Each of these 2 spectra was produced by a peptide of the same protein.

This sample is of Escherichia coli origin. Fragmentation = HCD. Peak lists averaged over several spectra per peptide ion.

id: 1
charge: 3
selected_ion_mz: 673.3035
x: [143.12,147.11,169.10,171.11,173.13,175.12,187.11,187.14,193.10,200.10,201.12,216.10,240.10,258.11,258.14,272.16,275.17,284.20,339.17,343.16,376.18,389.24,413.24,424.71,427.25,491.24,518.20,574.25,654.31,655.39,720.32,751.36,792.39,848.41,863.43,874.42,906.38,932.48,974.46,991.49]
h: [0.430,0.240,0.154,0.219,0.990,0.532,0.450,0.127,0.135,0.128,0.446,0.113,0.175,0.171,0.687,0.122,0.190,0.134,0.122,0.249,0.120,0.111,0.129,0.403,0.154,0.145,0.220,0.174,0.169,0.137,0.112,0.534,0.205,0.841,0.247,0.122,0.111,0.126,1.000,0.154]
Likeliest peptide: AQGNM[Oxidation]PAYGYTPPYTDGAK
Assignment confidence: secure, 99%
Fragment annotation: 147.11: y1; 275.17: y3; 491.24: y5; 654.31: y6; 751.36: y7; 376.18: y7++; 848.41: y8; 424.71: y8++; 200.10: b2; 518.20: b5; 906.38: b9; 201.12: y2-NH3; 258.14: y3-NH3; 240.10: b3-NH3; 574.25: internal PPYTD

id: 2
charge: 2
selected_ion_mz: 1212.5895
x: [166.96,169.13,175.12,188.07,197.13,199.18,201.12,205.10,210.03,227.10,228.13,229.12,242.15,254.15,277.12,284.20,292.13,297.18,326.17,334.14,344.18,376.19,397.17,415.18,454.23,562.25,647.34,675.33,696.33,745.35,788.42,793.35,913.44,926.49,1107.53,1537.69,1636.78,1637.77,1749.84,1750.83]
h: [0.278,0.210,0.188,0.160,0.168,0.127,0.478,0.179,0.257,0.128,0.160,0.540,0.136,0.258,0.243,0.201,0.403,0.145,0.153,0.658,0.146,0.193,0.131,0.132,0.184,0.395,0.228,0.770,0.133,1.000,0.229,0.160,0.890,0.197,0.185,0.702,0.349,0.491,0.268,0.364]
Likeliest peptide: DLFEGLLVSDLDGHPAPGVAESW
Assignment confidence: secure, 99%
Fragment annotation: 205.10: y1; 292.13: y2; 745.35: y7; 913.44: y9; 1107.53: y11; 1537.69: y15; 1636.78: y16; 1749.84: y17; 229.12: b2; 376.19: b3; 562.25: b5; 675.33: b6; 788.42: b7; 201.12: a2; 647.34: a6; 228.13: internal GVA; 254.15: internal PGV; 277.12: internal FE; 284.20: internal GLL; 334.14: internal FEG; 454.23: internal PGVAE; 1637.77: y16 M+1; 1750.83: y17 M+1

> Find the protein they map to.
Periplasmic oligopeptide-binding protein OppA (oppA, P23843).

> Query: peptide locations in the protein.
DLFEGLLVSDLDGHPAPGVAESW (68-90), AQGNMPAYGYTPPYTDGAK (334-352).

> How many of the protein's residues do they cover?
42/543 residues (8%).